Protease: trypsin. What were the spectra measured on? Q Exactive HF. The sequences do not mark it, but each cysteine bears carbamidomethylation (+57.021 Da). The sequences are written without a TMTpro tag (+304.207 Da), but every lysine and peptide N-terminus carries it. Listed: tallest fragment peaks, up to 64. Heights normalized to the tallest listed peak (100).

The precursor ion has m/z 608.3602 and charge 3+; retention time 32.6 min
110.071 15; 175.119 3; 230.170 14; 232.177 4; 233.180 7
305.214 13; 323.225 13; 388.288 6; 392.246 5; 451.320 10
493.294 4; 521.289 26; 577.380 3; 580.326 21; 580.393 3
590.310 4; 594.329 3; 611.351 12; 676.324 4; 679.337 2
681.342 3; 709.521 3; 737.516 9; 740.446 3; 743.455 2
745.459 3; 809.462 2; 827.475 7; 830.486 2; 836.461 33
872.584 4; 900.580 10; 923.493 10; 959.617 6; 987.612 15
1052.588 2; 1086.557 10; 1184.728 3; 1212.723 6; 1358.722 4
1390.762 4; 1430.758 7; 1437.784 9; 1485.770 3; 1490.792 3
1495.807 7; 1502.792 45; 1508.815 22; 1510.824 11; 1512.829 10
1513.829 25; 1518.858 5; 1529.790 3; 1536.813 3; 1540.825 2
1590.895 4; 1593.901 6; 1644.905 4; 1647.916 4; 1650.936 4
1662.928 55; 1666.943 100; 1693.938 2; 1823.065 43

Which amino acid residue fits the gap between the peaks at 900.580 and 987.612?
Difference 87.032, in line with serine (S) (residue mass 87.032).

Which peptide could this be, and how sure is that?
KYSPQCK (confidence 0.98)

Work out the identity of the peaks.
ion	m/z
whole tag	305.214
y1	451.320
y2-17	594.329
y2	611.351
a1	709.521
b1	737.516
y4	836.461
a2	872.584
b2	900.580
y5	923.493
a3	959.617
b3	987.612
y6	1086.557
a5	1184.728
b5	1212.723
precursor	1823.065

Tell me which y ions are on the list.
y1, y2, y4, y5 and y6.

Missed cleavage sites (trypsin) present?
Cleavage was missed after K1, for a total of 1.

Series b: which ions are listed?
b1, b2, b3 and b5.

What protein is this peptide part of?
L-lactate dehydrogenase A chain (Ldha, P04642), residues 126 to 132 (shared; other genes: 4).